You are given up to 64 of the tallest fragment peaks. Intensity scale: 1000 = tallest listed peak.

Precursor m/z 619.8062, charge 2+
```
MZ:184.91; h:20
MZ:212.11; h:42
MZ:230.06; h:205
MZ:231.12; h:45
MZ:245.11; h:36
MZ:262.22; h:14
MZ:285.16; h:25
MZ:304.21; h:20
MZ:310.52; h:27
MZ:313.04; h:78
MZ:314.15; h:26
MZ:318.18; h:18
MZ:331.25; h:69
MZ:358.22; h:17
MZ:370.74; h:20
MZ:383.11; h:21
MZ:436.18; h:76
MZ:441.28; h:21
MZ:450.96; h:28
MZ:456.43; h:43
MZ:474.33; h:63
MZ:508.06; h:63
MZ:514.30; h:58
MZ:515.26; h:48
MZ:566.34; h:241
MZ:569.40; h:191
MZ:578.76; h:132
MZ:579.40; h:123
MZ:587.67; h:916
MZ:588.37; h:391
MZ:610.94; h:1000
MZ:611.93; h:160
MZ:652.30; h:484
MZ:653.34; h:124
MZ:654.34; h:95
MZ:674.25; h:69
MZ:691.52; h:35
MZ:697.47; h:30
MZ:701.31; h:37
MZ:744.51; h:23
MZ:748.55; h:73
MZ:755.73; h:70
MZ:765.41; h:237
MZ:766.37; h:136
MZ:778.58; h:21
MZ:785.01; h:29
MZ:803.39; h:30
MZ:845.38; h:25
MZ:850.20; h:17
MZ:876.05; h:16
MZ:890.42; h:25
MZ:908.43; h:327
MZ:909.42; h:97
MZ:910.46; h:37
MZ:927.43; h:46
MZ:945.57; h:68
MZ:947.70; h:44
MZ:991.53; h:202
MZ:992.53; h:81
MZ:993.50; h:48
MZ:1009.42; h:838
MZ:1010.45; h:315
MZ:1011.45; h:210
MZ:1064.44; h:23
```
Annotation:
436.18 → y3
652.30 → y5
765.41 → y6
908.43 → y7
1009.42 → y8
230.06 → b2
331.25 → b3
474.33 → b4
674.25 → b6
803.39 → b7
1064.44 → b9
890.42 → y7-H2O
991.53 → y8-H2O
212.11 → b2-H2O
569.40 → b5-H2O or y9++
610.94 → prec-H2O++
653.34 → y5 13C
766.37 → y6 13C
909.42 → y7 13C
992.53 → y8-H2O 13C
1010.45 → y8 13C
Assignment: TKTE[+14.0157]ISEM[+15.9949]NR (90%)
Modified residues: methylation on E4 and oxidation on M8
Mass error: +0.5 ppm
Share of listed intensity explained: 57%
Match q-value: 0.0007
Source protein: Keratin, type II cytoskeletal 8 (KRT8, P05787)
Location: 303-312
Neutral mass: 1237.598 Da

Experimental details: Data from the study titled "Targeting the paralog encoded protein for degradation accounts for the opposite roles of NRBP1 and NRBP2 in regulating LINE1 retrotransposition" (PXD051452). Sample origin: Homo sapiens. Sample details: strain: MCF-7; material: cells; extract: immunoprecipitate, in-gel trypsin digest. enzyme=trypsin. Fragments were measured at unit resolution, so match them within 0.5 m/z.